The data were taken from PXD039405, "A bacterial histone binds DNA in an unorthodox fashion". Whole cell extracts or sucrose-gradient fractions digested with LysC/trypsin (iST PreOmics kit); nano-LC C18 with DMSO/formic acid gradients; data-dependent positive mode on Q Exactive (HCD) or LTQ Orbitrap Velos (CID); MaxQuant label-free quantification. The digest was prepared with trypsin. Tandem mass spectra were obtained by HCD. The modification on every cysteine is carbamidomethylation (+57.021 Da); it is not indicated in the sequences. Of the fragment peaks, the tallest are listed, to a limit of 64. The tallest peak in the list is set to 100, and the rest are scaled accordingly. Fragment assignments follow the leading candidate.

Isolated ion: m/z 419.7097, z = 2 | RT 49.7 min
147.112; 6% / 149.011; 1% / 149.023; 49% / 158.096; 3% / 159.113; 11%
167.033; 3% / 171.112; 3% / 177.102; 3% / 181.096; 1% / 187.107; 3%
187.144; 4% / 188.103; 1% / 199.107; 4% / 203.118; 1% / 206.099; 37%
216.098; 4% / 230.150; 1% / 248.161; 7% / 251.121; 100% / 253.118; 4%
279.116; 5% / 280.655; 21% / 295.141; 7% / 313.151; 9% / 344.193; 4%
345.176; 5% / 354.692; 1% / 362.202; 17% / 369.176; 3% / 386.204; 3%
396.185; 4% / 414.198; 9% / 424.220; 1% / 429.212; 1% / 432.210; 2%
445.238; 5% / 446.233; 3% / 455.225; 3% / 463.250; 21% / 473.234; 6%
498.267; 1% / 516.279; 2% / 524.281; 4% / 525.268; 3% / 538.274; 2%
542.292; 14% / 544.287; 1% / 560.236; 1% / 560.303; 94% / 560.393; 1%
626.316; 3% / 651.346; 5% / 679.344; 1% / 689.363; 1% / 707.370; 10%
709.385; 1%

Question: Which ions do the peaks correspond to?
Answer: y1 +K (147.112) | y2 +T (248.161) | y3 +N (362.202) | y4 +T (463.250) | y5 +P (560.303) | y5²⁺ (280.655) | y6 +F (707.370) | b2 +MF (279.116) | y2-H2O (230.150) | y3-H2O (344.193) | y3-NH3 (345.176) | y4-H2O (445.238) | y5-H2O (542.292) | y6-H2O (689.363) | a2 (251.121) | int. PT-CO (171.112) | int. PT-H2O (181.096) | int. TN-CO (188.103) | int. PT (199.107) | int. TN (216.098) | int. PTN-H2O (295.141) | int. PTN (313.151) | int. PTNT (414.198)

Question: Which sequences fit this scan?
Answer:
- MFPTNTK (very strong, 99%)

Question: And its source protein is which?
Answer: Response regulator (B9G79_09925, A0A1Z3N8R7, Bdellovibrio bacteriovorus), residues 1 to 7 (shared; other genes: 2).

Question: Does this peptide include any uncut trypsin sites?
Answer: Count: 0.

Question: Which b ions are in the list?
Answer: b2.

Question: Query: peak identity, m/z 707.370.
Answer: mz=707.370; ion=y6; description=the last 6 residues (FPTNTK), charge 1+